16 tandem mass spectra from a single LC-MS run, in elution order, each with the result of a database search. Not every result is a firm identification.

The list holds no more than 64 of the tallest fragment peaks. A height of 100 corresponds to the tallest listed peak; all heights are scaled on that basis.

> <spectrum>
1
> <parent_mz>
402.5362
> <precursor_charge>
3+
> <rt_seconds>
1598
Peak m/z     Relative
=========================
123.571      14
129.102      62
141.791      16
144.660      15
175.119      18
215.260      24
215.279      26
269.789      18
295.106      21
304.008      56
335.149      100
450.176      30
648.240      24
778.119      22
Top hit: IKGEINTDC(cam)R 85%
Marked peaks: 175.119 [y1], 335.149 [y2], 450.176 [y3], 648.240 [y5-17]

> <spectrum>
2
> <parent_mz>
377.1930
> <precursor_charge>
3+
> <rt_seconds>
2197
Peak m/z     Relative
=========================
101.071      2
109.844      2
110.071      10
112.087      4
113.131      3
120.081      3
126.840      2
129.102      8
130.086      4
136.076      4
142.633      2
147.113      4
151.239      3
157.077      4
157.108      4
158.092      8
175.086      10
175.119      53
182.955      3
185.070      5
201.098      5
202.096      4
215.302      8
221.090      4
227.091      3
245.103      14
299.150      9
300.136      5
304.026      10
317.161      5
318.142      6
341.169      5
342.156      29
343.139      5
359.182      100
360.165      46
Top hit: no confident match

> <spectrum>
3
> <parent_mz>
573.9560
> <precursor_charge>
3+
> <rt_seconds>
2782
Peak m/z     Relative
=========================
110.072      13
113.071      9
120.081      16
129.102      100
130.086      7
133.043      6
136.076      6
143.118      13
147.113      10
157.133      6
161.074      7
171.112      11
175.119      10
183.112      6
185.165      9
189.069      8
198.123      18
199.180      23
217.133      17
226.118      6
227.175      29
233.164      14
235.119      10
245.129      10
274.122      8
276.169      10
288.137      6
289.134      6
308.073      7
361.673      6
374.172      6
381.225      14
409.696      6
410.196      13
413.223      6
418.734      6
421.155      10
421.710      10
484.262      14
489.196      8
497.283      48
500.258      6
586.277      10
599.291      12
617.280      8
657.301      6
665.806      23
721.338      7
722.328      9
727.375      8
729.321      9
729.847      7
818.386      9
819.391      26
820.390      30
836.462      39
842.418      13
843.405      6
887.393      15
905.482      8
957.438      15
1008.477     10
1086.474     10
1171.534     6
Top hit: no peptide assigned

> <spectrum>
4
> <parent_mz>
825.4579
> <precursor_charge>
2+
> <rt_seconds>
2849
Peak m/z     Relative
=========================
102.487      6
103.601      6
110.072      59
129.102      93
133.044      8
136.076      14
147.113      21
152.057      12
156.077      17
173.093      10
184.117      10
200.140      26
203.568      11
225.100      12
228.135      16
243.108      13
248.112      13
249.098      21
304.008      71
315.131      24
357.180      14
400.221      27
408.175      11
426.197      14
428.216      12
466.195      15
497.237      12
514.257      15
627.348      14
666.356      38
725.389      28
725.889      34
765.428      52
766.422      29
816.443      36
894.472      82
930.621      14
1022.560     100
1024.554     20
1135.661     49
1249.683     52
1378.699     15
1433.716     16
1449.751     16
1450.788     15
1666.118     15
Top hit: not identified

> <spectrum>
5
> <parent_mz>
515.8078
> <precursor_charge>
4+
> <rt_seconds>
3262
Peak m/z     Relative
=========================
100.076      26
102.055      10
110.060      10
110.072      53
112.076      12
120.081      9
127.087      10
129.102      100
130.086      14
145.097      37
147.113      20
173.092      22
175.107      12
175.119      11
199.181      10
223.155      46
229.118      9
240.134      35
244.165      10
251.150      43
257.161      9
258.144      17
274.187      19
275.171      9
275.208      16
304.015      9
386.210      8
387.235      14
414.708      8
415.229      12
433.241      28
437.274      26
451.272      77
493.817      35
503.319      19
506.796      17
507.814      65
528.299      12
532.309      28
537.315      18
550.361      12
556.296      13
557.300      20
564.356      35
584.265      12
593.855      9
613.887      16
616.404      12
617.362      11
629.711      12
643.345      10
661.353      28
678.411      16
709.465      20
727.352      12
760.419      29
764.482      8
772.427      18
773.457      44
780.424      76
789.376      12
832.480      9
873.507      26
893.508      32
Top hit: no confident match

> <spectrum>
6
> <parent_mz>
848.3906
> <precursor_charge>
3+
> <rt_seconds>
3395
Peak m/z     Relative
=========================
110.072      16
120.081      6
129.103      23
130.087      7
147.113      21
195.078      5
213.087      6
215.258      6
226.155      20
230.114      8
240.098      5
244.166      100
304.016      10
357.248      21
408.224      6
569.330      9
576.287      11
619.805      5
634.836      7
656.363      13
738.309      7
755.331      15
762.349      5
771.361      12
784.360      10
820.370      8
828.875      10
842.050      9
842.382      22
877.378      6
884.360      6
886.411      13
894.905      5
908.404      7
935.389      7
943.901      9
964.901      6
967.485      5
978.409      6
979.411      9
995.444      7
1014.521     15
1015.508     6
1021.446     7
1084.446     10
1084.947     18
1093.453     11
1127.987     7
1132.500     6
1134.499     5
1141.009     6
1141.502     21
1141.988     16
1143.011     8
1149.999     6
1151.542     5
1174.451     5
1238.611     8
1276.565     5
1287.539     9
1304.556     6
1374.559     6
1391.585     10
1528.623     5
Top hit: NGSFKYNNQDHSILMGLMC(cam)ADK 30%
Marked peaks: 147.113 [y1], 1151.542 [y10], 576.287 [y10^2], 1238.611 [y11], 619.805 [y11^2], 1143.011 [y19^2], 1141.502 [b20^2], 129.103 [y1-18], 130.087 [y1-17], 1021.446 [y9-17], 1134.499 [y19-17^2], 908.404 [b8-17], 1287.539 [b11-18], 1374.559 [b12-18], 894.905 [b16-18^2], 1132.500 [b20-18^2], 842.382 [precursor-18^3], 110.072 [imm. H], 120.081 [imm. F]

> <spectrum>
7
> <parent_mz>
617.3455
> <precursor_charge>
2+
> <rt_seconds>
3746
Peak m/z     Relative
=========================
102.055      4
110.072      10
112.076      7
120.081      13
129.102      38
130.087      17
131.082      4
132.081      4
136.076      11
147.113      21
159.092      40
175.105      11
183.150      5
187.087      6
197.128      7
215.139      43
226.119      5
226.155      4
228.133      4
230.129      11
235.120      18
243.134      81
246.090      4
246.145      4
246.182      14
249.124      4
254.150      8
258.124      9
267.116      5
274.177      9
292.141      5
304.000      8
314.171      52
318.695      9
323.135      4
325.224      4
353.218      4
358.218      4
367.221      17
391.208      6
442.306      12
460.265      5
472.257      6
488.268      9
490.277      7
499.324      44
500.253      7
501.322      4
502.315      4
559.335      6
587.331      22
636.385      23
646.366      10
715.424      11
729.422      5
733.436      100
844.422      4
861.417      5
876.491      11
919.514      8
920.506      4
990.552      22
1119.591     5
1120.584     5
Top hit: IEAWPHGPVVK via the M+1 peak 90%
Marked peaks: 147.113 [y1], 246.182 [y2], 442.306 [y4], 499.324 [y5], 636.385 [y6], 318.695 [y6^2], 733.436 [y7], 367.221 [y7^2], 919.514 [y8], 460.265 [y8^2], 990.552 [y9], 1119.591 [y10], 243.134 [b2], 314.171 [b3], 500.253 [b4], 129.102 [y1-18], 130.087 [y1-17], 215.139 [a2], 472.257 [a4], 197.128 [int PV], 230.129 [int AW-28], 235.120 [int PH], 254.150 [int GPV], 258.124 [int AW], 292.141 [int PHG], 353.218 [int GPVV], 391.208 [int HGPV], 587.331 [int PHGPVV], 102.055 [imm. E], 110.072 [imm. H], 159.092 [imm. W]

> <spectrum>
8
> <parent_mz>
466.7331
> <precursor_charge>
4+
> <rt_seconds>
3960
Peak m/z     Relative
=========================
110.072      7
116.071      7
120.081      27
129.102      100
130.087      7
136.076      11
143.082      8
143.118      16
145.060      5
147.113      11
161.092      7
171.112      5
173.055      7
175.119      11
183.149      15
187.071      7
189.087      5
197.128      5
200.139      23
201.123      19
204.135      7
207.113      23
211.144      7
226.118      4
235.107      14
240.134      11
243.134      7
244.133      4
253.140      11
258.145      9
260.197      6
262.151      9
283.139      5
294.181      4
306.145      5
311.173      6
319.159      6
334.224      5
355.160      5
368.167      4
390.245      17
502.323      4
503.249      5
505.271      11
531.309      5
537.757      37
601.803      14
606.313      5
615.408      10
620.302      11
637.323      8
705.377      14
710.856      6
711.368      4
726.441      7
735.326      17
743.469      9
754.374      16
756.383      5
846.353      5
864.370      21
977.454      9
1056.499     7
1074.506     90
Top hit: none found

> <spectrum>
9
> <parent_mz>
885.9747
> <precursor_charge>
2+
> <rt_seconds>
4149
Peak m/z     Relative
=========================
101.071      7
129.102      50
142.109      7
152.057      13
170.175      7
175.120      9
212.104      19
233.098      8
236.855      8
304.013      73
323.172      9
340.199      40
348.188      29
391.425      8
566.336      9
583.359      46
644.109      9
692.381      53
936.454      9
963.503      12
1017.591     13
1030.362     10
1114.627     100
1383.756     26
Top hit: not identified

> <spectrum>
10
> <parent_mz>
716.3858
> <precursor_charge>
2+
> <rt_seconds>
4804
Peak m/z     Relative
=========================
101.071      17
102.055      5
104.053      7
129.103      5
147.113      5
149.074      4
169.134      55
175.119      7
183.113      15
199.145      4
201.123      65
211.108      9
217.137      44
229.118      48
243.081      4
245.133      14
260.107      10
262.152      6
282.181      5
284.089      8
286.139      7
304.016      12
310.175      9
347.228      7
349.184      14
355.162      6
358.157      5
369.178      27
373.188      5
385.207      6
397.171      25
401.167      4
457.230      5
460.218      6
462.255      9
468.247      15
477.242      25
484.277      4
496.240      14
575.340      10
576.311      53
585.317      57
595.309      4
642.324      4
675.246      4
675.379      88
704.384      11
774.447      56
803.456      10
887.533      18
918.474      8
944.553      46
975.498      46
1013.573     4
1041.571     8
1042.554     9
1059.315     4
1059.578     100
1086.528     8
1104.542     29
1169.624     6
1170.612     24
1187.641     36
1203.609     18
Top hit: not identified
A peptide near this m/z would explain some peaks: EVVEGDVELDSIK, 2+, precursor 716.36. Ions: 147.113 [y1], 229.118 [b2], 347.228 [y3], 457.230 [b4], 462.255 [y4], 575.340 [y5], 704.384 [y6], 803.456 [y7], 918.474 [y8], 975.498 [y9], 1104.542 [y10], 1203.609 [y11]

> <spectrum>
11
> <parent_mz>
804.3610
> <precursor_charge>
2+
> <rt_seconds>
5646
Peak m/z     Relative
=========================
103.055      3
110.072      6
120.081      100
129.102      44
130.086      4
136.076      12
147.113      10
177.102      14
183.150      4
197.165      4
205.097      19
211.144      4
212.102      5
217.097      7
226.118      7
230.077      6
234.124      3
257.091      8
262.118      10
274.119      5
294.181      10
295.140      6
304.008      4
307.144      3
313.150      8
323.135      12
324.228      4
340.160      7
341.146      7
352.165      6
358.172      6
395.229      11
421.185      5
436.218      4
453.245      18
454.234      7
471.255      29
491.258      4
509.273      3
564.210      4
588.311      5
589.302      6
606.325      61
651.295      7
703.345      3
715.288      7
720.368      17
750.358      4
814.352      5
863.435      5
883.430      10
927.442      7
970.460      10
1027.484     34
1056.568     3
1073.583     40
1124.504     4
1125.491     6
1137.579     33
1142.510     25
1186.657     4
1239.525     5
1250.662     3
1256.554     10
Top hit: none found

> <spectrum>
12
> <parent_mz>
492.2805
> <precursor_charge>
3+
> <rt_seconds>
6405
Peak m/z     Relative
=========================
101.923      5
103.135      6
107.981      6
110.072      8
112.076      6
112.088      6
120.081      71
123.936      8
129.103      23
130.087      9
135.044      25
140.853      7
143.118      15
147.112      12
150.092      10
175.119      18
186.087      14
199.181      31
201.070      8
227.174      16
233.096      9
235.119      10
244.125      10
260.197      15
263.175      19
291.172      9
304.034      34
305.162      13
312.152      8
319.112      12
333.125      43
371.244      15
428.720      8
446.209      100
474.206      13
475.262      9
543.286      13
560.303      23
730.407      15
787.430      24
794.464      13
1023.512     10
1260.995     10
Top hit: IIFSGVAGGLNADLK 90%
Marked peaks: 147.112 [y1], 260.197 [y2], 560.303 [y5], 730.407 [y7], 787.430 [y8], 227.174 [b2], 129.103 [y1-18], 130.087 [y1-17], 199.181 [a2], 186.087 [int AGG], 120.081 [imm. F]

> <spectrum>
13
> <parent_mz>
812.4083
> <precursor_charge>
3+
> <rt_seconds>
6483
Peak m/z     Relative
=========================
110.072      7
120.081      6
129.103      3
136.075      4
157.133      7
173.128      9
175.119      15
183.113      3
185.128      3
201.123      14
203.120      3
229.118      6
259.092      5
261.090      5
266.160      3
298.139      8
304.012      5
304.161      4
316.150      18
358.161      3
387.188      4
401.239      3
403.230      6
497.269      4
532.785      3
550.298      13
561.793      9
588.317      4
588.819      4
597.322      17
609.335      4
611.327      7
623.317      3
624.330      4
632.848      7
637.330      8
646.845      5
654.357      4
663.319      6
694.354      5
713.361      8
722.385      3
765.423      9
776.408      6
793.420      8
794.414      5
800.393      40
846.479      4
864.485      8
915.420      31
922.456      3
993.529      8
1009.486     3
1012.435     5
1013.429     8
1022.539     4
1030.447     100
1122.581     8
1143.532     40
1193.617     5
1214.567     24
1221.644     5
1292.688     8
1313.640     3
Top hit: unknown

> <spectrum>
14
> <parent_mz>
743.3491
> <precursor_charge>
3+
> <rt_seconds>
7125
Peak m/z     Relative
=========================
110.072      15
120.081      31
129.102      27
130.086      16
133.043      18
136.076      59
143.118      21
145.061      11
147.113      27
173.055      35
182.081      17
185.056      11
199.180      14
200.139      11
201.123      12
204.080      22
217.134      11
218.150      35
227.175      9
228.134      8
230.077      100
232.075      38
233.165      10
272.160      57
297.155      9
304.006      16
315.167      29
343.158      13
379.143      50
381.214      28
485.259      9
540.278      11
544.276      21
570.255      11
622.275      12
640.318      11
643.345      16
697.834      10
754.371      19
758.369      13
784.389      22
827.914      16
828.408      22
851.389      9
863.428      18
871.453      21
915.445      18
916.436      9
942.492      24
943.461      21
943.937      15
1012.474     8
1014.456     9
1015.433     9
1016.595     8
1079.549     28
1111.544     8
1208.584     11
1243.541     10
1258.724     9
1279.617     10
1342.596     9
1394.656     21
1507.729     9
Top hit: not identified

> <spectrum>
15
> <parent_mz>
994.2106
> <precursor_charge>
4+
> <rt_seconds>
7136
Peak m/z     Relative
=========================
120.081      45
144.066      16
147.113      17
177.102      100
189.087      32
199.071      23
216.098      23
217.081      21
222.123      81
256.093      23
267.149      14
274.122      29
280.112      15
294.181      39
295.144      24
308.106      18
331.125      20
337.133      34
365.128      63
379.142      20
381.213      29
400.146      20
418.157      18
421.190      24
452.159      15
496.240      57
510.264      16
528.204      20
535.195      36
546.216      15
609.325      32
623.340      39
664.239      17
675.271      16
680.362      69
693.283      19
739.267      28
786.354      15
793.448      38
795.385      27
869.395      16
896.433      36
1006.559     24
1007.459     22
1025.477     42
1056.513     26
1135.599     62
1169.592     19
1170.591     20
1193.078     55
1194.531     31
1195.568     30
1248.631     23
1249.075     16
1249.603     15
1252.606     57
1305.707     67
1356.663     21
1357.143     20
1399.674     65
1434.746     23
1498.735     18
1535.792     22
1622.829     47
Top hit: not identified

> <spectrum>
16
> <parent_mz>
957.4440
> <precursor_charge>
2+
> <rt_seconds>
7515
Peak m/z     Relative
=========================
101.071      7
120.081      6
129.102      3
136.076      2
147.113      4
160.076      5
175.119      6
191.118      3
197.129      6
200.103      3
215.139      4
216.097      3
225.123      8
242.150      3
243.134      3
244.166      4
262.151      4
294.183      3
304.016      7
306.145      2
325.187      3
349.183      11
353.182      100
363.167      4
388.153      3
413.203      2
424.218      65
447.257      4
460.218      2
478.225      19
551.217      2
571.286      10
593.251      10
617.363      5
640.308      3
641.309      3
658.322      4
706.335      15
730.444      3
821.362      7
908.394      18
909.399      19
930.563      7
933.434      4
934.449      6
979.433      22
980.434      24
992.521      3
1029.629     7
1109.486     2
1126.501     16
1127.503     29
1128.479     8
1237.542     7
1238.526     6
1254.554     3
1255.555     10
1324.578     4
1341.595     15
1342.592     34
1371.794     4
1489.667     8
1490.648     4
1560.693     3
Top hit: unassigned

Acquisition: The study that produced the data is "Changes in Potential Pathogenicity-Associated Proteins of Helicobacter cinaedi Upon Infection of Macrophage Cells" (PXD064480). The sample comes from Helicobacter cinaedi CCUG 18818 = ATCC BAA-847. Digested with trypsin. Note that the instrument was Q Exactive HF.